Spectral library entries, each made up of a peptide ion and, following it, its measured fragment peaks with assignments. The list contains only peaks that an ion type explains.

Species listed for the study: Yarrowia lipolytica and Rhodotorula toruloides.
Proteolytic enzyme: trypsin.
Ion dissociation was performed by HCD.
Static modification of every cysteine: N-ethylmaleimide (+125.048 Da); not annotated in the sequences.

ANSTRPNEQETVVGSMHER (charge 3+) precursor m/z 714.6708
169.059 | 38 b2-NH3
175.117 | 44 y1
186.085 | 77 b2
330.149 | 36 y5++
341.143 | 31 internal PNE
358.659 | 107 y6++
408.194 | 190 y7++
441.219 | 70 y3
457.728 | 64 y8++
491.221 | 42 b9-NH3++
499.735 | 91 b9++
508.252 | 54 y9++
513.238 | 32 b5-NH3
530.267 | 98 b5
555.252 | 44 b10-H2O++
555.743 | 54 b10-NH3++
564.256 | 231 b10++
572.260 | 49 y4
605.776 | 451 b11-H2O++
614.781 | 341 b11++
655.310 | 204 b12-H2O++
659.293 | 144 y5
664.315 | 83 b12++
699.287 | 32 y6-NH3
708.667 | 178 precursor-H2O+++
716.314 | 918 y6
741.363 | 33 b7
806.877 | 27 y14++
815.382 | 1000 y7
870.406 | 129 b8
884.916 | 29 y15++
914.451 | 295 y8
935.448 | 58 y16++
969.961 | 28 y17-H2O++
970.462 | 40 y17-H2O++ M+1
978.965 | 233 y17++
984.446 | 30 b18++
998.465 | 121 b9
1015.497 | 227 y9
1127.508 | 155 b10
1144.542 | 109 y10
1210.545 | 108 b11-H2O
1211.531 | 28 b11-NH3
1228.557 | 169 b11
1299.631 | 38 a12
1327.629 | 156 b12
1426.705 | 48 b13
Probability correct: 0.99